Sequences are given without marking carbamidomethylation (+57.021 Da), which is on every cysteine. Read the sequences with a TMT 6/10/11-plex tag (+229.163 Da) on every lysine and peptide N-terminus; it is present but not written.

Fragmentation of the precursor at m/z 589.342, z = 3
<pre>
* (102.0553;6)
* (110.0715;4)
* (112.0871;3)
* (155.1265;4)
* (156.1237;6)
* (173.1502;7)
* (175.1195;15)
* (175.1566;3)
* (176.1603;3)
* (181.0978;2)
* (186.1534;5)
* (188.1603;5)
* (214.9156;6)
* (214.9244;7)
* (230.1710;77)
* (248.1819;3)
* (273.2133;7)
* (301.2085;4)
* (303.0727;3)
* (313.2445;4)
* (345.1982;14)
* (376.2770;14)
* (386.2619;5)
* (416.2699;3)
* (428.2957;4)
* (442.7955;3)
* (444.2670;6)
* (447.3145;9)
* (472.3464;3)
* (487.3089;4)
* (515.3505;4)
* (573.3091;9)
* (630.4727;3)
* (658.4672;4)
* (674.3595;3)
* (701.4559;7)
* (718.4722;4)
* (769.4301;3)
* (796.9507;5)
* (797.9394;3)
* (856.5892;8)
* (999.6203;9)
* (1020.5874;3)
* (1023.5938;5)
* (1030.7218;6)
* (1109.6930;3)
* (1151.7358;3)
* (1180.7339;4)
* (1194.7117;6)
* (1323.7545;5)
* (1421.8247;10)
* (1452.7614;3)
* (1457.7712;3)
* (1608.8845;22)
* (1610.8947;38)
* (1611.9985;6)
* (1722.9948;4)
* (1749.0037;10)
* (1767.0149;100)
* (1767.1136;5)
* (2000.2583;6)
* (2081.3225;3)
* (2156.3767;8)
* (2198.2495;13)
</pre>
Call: DVETTSSVSVKR
Confidence: 0.90
Formula: C69[13C]8H134N18[15N]2O26; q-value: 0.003; Order not fixed by the main ion series: T5-V8, S9-K11
Marked peaks:
<pre>
* (102.0553;6) = immonium E
* (110.0715;4) = ?
* (112.0871;3) = immonium R-17
* (155.1265;4) = ?
* (156.1237;6) = ?
* (173.1502;7) = ?
* (175.1195;15) = y1
* (175.1566;3) = ?
* (176.1603;3) = ?
* (181.0978;2) = ?
* (186.1534;5) = ?
* (188.1603;5) = ?
* (214.9156;6) = ?
* (214.9244;7) = ?
* (230.1710;77) = intact tag
* (248.1819;3) = ?
* (273.2133;7) = ?
* (301.2085;4) = ?
* (303.0727;3) = ?
* (313.2445;4) = ?
* (345.1982;14) = b1
* (376.2770;14) = ?
* (386.2619;5) = ?
* (416.2699;3) = a2
* (428.2957;4) = ?
* (442.7955;3) = ?
* (444.2670;6) = b2
* (447.3145;9) = ?
* (472.3464;3) = ?
* (487.3089;4) = y7-18(2+)
* (515.3505;4) = y2-17
* (573.3091;9) = b3
* (630.4727;3) = ?
* (658.4672;4) = ?
* (674.3595;3) = b4
* (701.4559;7) = y4-17
* (718.4722;4) = y4
* (769.4301;3) = ?
* (796.9507;5) = ?
* (797.9394;3) = ?
* (856.5892;8) = ?
* (999.6203;9) = ?
* (1020.5874;3) = ?
* (1023.5938;5) = ?
* (1030.7218;6) = ?
* (1109.6930;3) = ?
* (1151.7358;3) = ?
* (1180.7339;4) = ?
* (1194.7117;6) = ?
* (1323.7545;5) = ?
* (1421.8247;10) = y11
* (1452.7614;3) = ?
* (1457.7712;3) = ?
* (1608.8845;22) = ?
* (1610.8947;38) = ?
* (1611.9985;6) = ?
* (1722.9948;4) = ?
* (1749.0037;10) = ?
* (1767.0149;100) = ?
* (1767.1136;5) = ?
* (2000.2583;6) = ?
* (2081.3225;3) = ?
* (2156.3767;8) = ?
* (2198.2495;13) = ?
</pre>

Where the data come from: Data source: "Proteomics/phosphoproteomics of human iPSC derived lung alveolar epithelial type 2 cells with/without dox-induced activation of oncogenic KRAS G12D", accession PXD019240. The analysed material came from Homo sapiens. Sample conditions: strain: iPSC line with NKX2-1 GFP and SFTPC tdTomato reporters; material: iPSC-derived alveolar epithelial type 2 cells; genotype: doxycycline-inducible KRAS G12D in AAVS1; extract: whole proteome; tmt mix: doxycycline vs vehicle. Digestion of the proteins employed trypsin. Spectra were acquired on Q Exactive HF-X. Fragment m/z values are singly charged equivalents where a charge could be assigned, and as recorded otherwise.